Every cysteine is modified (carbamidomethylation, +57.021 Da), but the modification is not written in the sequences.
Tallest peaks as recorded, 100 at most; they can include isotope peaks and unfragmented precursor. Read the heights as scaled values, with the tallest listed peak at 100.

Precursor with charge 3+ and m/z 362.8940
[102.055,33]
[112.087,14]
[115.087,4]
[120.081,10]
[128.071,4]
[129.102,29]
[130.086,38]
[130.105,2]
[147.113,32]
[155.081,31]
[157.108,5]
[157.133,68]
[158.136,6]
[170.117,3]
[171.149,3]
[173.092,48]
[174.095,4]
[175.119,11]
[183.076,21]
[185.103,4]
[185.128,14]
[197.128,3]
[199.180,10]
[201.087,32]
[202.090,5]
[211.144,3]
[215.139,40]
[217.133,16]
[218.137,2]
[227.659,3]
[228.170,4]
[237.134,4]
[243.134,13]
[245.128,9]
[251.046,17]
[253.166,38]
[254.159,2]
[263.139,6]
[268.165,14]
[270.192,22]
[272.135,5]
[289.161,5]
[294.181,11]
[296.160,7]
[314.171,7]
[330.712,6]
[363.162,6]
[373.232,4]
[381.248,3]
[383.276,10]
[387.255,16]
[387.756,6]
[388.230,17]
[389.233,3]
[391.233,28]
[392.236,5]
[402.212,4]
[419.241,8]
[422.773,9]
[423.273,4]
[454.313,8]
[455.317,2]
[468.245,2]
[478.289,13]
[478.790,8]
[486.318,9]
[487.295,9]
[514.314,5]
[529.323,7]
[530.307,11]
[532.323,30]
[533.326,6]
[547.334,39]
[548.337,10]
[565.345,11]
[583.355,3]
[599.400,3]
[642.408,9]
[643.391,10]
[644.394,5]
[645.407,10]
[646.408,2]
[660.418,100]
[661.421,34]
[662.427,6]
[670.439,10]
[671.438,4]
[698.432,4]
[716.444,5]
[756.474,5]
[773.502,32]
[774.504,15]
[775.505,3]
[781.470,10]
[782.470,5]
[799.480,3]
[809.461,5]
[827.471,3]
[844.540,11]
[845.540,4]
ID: IEAIIRPFK (very strong)
Calculated mass: 1085.6597 Da
Precursor error: +0.4 ppm
Matched intensity: 52%
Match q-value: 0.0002
Taxon: Synechococcus elongatus
Measured neutral mass: 1085.660 Da
Stretches of unproven order: none
Peaks accounted for:
| m/z | ion |
|---|---|
| 102.055 | imm. E |
| 112.087 | imm. R-NH3 |
| 120.081 | imm. F |
| 129.102 | y1-H2O |
| 130.086 | y1-NH3 |
| 130.105 | y1-H2O isotope |
| 147.113 | y1 |
| 215.139 | a2 |
| 243.134 | b2 |
| 294.181 | y2 |
| 296.160 | b3-H2O |
| 314.171 | b3 |
| 330.712 | y5 2+ |
| 383.276 | internal IIR |
| 387.255 | y6 2+ |
| 387.756 | y6 2+ isotope |
| 391.233 | y3 |
| 392.236 | y3 isotope |
| 422.773 | y7 2+ |
| 423.273 | y7 2+ isotope |
| 454.313 | internal AIIR |
| 455.317 | internal AIIR isotope |
| 478.289 | y8-H2O 2+ |
| 478.790 | y8-H2O 2+ isotope |
| 487.295 | y8 2+ |
| 514.314 | internal IRPF |
| 529.323 | y4-H2O |
| 530.307 | y4-NH3 |
| 547.334 | y4 |
| 548.337 | y4 isotope |
| 643.391 | y5-NH3 |
| 644.394 | y5-NH3 isotope |
| 660.418 | y5 |
| 661.421 | y5 isotope |
| 662.427 | y5 2nd isotope |
| 756.474 | y6-NH3 |
| 773.502 | y6 |
| 774.504 | y6 isotope |
| 775.505 | y6 2nd isotope |
| 844.540 | y7 |
| 845.540 | y7 isotope |

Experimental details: This sample is of Synechococcus elongatus PCC 7942 = FACHB-805 origin. The study examines how thylakoid membranes and photosynthetic complexes are formed in the cyanobacterium Synechococcus elongatus PCC 7942. Thylakoid biogenesis was modulated by light: cultures were grown 14 days under growth light or high light, then the high-light culture was moved to low light for 5 days. Thylakoid membrane proteomes were compared across these stages by label-free quantification. Cleaved with trypsin. Instrument used: Q Exactive.